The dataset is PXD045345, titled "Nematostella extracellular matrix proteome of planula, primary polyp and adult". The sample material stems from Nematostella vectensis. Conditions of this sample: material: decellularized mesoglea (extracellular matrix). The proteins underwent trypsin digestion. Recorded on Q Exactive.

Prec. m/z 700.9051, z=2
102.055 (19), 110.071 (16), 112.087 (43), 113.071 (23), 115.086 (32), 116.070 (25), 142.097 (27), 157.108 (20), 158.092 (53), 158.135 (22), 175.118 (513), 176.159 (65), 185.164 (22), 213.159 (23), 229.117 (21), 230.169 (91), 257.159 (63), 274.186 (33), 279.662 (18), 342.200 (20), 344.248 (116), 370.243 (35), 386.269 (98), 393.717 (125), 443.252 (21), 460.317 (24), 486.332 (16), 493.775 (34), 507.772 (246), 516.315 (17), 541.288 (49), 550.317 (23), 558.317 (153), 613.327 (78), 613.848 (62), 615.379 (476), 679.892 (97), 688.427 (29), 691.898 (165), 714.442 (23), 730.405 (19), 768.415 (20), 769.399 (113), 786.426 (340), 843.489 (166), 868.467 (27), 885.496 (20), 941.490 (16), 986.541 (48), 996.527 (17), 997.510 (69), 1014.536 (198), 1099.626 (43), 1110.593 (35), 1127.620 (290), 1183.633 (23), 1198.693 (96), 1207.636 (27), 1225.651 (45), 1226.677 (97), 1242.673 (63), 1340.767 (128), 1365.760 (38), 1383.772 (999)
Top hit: [TMT6plex]-RGDLDVELVR 0.99
Mods: a TMT 6/10/11-plex tag on the N-terminus | Molecular formula: C57[13C]4H106N17[15N]O19 | Theoretical neutral mass: 1399.7986 Da | Protein: Uncharacterized protein (NEMVEDRAFT_v1g243450, A7S7W7) | Position in protein: 250-259 | Species: Nematostella vectensis | Stretches of unproven order: G2-D3
Peak labels: [(102.055, "imm E"), (112.087, "imm R-NH3"), (157.108, "y1-H2O"), (158.092, "y1-NH3"), (175.118, "y1"), (185.164, "int LV-CO"), (213.159, "int LV"), (229.117, "int DL"), (230.169, "tag ion"), (257.159, "y2-NH3"), (274.186, "y2"), (342.200, "int VEL"), (370.243, "y3-NH3"), (386.269, "b1"), (393.717, "b5²⁺"), (443.252, "b6²⁺"), (507.772, "b7²⁺"), (516.315, "y4"), (541.288, "b3-NH3"), (558.317, "b3"), (613.848, "b9²⁺"), (615.379, "y5"), (691.898, "prec-H2O²⁺"), (730.405, "y6"), (768.415, "b5-H2O"), (769.399, "b5-NH3"), (786.426, "b5"), (843.489, "y7"), (868.467, "b6-NH3"), (885.496, "b6"), (941.490, "y8-NH3"), (986.541, "a7"), (996.527, "b7-H2O"), (997.510, "b7-NH3"), (1014.536, "b7"), (1099.626, "a8"), (1110.593, "b8-NH3"), (1127.620, "b8"), (1198.693, "a9"), (1226.677, "b9")]